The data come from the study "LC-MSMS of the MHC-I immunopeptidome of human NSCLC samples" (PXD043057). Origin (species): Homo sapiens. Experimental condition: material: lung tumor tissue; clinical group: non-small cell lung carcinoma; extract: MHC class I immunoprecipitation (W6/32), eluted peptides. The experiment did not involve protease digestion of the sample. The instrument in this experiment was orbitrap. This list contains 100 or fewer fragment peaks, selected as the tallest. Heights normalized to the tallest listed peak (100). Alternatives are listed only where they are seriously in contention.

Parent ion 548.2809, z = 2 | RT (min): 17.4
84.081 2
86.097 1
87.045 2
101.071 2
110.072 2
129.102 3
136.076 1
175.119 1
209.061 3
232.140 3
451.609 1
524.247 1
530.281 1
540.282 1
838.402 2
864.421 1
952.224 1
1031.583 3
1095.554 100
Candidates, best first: {"TRTNVYEGR": 0.90}
Theoretical neutral mass: 1094.5469 Da
Share of listed intensity explained: 82%
Cleavages seen: 4 of 8
From protein: Non-receptor tyrosine-protein kinase TYK2 (TYK2, P29597)
Location: 599-607
Observed mass: 1094.547 Da
Stretches of unproven order: T1-R2, T3-V5, Y6-E7
Peaks accounted for: 136.08 is immonium Y; 175.12 is y1; 232.14 is y2; 524.25 is y4; 838.40 is y7; 864.42 is b7; 1095.55 is p